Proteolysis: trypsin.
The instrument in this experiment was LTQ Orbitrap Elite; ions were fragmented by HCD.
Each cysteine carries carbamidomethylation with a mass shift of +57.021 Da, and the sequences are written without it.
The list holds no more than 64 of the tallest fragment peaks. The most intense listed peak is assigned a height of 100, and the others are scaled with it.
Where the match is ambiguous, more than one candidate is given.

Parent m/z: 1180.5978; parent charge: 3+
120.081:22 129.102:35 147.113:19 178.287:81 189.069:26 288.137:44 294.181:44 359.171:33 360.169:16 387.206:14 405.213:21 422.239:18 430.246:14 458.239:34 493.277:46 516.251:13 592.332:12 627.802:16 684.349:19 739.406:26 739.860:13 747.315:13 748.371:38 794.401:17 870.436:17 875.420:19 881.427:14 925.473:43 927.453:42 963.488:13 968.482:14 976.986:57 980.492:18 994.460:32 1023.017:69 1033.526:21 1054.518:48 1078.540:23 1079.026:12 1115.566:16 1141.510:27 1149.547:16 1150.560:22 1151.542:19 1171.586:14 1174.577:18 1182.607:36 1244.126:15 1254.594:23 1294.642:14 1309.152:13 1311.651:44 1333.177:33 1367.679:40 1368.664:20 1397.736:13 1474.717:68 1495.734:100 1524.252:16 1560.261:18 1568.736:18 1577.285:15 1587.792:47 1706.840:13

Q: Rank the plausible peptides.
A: MGVVECAKHELLQPFNVLYEKEGEFVAQFK
Reliability: very high

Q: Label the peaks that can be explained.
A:
1495.734: b13
1023.017: y17 2+
1474.717: y12
976.986: b17 2+
1054.518: y9
1587.792: y13
493.277: y4
288.137: b3
1311.651: y11
294.181: y2
925.473: y8
927.453: b16 2+
1367.679: b12
748.371: b13 2+
1182.607: y10
129.102: y1-H2O
458.239: internal PFNV
359.171: internal PFN
1333.177: y22 2+
994.460: b9-H2O
1141.510: b10
739.406: y6
189.069: b2
1254.594: b11
1078.540: y18-NH3 2+
120.081: immonium F
405.213: y3-NH3
1033.526: b18 2+
147.113: y1
684.349: b12 2+
1174.577: precursor-H2O 3+
422.239: y3
870.436: b15 2+
794.401: y13 2+
1524.252: b26 2+
360.169: internal CAK
627.802: b11 2+
1577.285: y26 2+
1294.642: y11-NH3
968.482: b17-NH3 2+
387.206: b4
747.315: b7
739.860: b13-NH3 2+
516.251: b5

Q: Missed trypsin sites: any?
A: The chain stayed uncut after K8 and K21, which makes 2.